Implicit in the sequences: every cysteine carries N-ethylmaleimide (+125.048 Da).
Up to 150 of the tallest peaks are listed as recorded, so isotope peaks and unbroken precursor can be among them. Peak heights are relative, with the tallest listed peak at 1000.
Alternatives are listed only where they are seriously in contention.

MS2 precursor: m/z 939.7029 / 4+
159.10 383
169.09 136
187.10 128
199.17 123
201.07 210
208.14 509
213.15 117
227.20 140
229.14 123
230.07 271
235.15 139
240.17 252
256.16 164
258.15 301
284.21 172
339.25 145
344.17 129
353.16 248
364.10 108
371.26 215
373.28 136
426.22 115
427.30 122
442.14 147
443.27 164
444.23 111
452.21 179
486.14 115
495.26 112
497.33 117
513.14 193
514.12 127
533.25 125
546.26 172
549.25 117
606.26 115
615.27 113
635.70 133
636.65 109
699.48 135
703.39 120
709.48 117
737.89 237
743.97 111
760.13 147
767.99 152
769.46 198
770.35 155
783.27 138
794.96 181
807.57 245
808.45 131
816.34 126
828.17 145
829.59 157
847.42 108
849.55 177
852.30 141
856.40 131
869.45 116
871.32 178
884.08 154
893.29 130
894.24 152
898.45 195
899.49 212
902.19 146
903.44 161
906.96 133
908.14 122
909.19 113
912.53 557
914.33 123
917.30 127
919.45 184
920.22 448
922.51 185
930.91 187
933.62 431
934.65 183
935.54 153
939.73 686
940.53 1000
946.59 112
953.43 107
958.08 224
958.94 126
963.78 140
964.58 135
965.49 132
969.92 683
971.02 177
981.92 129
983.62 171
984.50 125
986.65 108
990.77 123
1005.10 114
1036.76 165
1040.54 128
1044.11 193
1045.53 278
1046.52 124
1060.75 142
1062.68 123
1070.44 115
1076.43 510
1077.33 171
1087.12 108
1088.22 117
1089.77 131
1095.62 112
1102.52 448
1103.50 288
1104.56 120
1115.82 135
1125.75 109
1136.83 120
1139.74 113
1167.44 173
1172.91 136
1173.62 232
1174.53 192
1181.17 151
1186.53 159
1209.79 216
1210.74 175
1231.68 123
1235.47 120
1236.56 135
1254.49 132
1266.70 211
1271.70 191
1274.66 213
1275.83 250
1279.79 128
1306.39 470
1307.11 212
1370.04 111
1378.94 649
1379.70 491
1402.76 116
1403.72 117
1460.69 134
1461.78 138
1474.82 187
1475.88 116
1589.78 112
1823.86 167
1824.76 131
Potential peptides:
  QEWSPWSVPQIGHSTLVPHEWTAGFEGYSLSSR, probable, 90%
Precursor error: +0.5 ppm; Matched intensity: 22%; Backbone bonds with an ion: 14 of 32; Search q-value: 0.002; Protein match: Cytokine receptor-like factor 3 (CRLF3, Q8IUI8); Species: Homo sapiens
Fragment ions: 1378.94 = y25++, 912.53 = y16++, 1102.52 = y10, 159.10 = immonium W, 258.15 = b2, 1103.50 = y10 M+1, 1045.53 = y9, 230.07 = a2, 240.17 = b2-H2O, 1173.62 = y11, 958.08 = b17-H2O++, 1209.79 = y22++, 1274.66 = y12, 769.46 = y7, 898.45 = y8, 1174.53 = y11 M+1, 1823.86 = y16, 1181.17 = y21++, 1461.78 = y13 M+1, 1460.69 = y13, 1824.76 = y16 M+1, 1046.52 = y9 M+1, 549.25 = y5, 426.22 = b3-H2O, 1589.78 = y14

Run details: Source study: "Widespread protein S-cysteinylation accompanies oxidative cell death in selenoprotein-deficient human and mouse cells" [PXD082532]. Organisms in this study: Homo sapiens and Mus musculus. Cleaved with trypsin. These are HCD spectra acquired on Orbitrap Fusion Lumos. Low-resolution MS/MS; allow 0.5 m/z on fragment masses.